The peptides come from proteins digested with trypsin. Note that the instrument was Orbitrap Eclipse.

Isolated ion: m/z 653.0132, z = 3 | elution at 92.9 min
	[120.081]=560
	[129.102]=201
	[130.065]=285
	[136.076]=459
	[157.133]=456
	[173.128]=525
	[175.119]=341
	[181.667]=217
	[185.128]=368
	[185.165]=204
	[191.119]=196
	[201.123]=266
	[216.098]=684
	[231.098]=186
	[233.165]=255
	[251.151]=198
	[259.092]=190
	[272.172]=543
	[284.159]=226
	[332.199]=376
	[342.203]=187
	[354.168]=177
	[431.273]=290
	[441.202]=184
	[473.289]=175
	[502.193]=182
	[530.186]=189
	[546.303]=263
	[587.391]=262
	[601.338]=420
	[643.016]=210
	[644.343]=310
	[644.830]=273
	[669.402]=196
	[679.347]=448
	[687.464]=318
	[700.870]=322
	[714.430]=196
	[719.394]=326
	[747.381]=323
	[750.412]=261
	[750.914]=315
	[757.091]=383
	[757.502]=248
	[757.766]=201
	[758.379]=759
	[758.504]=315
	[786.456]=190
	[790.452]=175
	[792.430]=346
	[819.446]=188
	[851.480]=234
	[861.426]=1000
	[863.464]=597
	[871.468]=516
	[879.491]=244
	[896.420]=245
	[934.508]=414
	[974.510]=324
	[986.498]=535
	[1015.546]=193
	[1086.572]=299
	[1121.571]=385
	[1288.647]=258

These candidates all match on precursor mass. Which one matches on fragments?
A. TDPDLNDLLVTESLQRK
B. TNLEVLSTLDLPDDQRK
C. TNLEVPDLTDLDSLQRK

TNLEVLSTLDLPDDQRK, candidate B. Matches among the b and y ions: 1 for A, 10 for B and 6 for C.

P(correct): 0.99
Annotation: 129.102 = y1-H2O | 216.098 = b2 | 342.203 = internal LEV | 431.273 = y3 | 441.202 = b4-NH3 | 546.303 = y4 | 644.343 = y11^2 | 700.870 = y12^2 | 750.412 = y13^2 | 750.914 = y13^2+i | 758.379 = y6 | 871.468 = y7 | 986.498 = y8 | 1086.572 = b10